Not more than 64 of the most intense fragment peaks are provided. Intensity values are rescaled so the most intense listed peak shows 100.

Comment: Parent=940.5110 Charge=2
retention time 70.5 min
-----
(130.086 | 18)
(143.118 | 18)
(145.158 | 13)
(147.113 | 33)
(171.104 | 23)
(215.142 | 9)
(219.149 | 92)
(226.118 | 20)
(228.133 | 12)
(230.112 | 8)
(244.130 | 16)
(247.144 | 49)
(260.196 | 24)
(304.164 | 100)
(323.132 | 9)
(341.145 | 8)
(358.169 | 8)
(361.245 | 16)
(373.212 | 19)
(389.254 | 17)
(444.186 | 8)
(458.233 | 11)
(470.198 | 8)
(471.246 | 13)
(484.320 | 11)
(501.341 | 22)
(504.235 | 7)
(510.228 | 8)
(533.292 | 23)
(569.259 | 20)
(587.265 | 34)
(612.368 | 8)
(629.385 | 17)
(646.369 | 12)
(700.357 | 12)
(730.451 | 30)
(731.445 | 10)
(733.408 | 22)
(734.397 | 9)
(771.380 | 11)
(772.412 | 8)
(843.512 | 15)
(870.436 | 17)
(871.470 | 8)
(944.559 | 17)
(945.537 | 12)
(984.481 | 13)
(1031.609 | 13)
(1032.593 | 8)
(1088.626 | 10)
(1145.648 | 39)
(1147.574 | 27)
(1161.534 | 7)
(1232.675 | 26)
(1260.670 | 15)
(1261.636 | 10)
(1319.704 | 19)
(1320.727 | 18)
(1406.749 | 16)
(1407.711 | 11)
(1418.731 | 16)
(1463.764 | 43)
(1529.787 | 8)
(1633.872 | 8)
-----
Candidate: FVGLGSSSGGSTLTQQLIK [secure]
Modified residues: none; Calculated monoisotopic mass: 1879.0051 Da; Precursor mass error: +1.3 ppm; Intensity explained: 51%; Protein match: Penicillin-binding protein 1B (pbp1B, A0A0H2URX1); Location: 168-186; Protein's organism: Streptococcus pneumoniae
Explained peaks:
-----
(130.086 | 18) y1-NH3
(143.118 | 18) unknown
(145.158 | 13) unknown
(147.113 | 33) y1
(171.104 | 23) unknown
(215.142 | 9) unknown
(219.149 | 92) a2
(226.118 | 20) unknown
(228.133 | 12) int. GLG
(230.112 | 8) int. TQ
(244.130 | 16) unknown
(247.144 | 49) b2
(260.196 | 24) y2
(304.164 | 100) b3
(323.132 | 9) unknown
(341.145 | 8) unknown
(358.169 | 8) int. TQQ
(361.245 | 16) unknown
(373.212 | 19) unknown
(389.254 | 17) unknown
(444.186 | 8) unknown
(458.233 | 11) unknown
(470.198 | 8) unknown
(471.246 | 13) unknown
(484.320 | 11) y4-NH3
(501.341 | 22) y4
(504.235 | 7) unknown
(510.228 | 8) unknown
(533.292 | 23) unknown
(569.259 | 20) unknown
(587.265 | 34) unknown
(612.368 | 8) y5-NH3
(629.385 | 17) unknown
(646.369 | 12) unknown
(700.357 | 12) unknown
(730.451 | 30) y6
(731.445 | 10) unknown
(733.408 | 22) unknown
(734.397 | 9) unknown
(771.380 | 11) unknown
(772.412 | 8) unknown
(843.512 | 15) unknown
(870.436 | 17) unknown
(871.470 | 8) unknown
(944.559 | 17) y8
(945.537 | 12) unknown
(984.481 | 13) unknown
(1031.609 | 13) y9
(1032.593 | 8) unknown
(1088.626 | 10) y10
(1145.648 | 39) y11
(1147.574 | 27) unknown
(1161.534 | 7) unknown
(1232.675 | 26) y12
(1260.670 | 15) unknown
(1261.636 | 10) unknown
(1319.704 | 19) y13
(1320.727 | 18) unknown
(1406.749 | 16) y14
(1407.711 | 11) unknown
(1418.731 | 16) unknown
(1463.764 | 43) y15
(1529.787 | 8) unknown
(1633.872 | 8) y17
-----
Apparently also in the isolation window: VDDKEIASSTDLQSALYNHSIGDTIK, 3+, precursor 940.80. Ions: y3 361.245, y5 533.292, b5 587.265, y7 733.408, y10 1147.574, y13 1418.731

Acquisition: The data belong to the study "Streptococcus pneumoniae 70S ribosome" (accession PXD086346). Biological source: Streptococcus pneumoniae TIGR4. Purified 70S ribosomes were lysed in LDS buffer with nuclease. 20 µg of protein was run partway into a 10% Bis-Tris gel and Coomassie stained. Each lane was cut into three slices and digested with trypsin. LC-MS/MS on a Q Exactive HF. Experimental condition: strain: TIGR4; material: purified 70S ribosome; genotype: wild type; extract: in-gel trypsin digest, three gel slices. Digestion was done with trypsin. Data acquired on Q Exactive HF.